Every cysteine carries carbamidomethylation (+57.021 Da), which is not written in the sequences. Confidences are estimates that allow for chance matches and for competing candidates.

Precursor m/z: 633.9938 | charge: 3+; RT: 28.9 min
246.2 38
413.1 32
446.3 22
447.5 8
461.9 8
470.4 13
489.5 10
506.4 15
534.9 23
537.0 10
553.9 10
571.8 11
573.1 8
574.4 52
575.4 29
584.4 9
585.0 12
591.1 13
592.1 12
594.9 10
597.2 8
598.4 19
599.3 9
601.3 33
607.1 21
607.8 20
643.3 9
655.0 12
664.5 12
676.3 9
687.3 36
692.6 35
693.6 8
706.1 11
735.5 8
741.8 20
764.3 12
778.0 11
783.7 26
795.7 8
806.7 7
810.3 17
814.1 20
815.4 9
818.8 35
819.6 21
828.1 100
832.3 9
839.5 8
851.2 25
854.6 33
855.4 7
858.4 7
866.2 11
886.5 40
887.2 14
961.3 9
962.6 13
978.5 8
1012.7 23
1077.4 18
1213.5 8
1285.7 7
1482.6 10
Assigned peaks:
* 246.2 = y2 +AR
* 446.3 = y4 +AE
* 574.4 = y5 +K
* 687.3 = y6 +L
* 413.1 = y7 2+ +H
* 470.4 = y8 2+ +D
* 534.9 = y9 2+ +E
* 643.3 = y11 2+ +SE
* 692.6 = y12 2+ +V
* 741.8 = y13 2+ +V
* 815.4 = y14 2+ +M[+15.9949]
* 851.2 = y15 2+ +A
* 886.5 = y16 2+ +A
* 961.3 = b9
* 1213.5 = b11 +DH
* 828.1 = b15 2+
* 655.0 = b12-H2O 2+
* 818.8 = b15-H2O 2+
* 854.6 = b16-H2O 2+
* 598.4 = b6-H2O or b11-H2O 2+
* 447.5 = y4 iso1
Putative IDs:
#1 KAAM[+15.9949]VVSEEDHLKAEAR	99%
Mods: oxidation on M4 | Calculated monoisotopic mass: 1898.9520 Da | Mass error: +4.0 ppm | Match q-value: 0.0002 | From protein: Ryanodine receptor 2 (Ryr2, E9Q401) | Location: 3328-3344 | Neutral mass: 1898.960 Da

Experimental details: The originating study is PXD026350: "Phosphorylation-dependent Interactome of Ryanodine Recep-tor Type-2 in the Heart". Sample source (organism): Mus musculus. Sample conditions: material: heart ventricle lysate. The proteins underwent trypsin digestion. Data were collected with CID fragmentation on LTQ Orbitrap Discovery. MS2 resolution: low (0.5 m/z tolerance).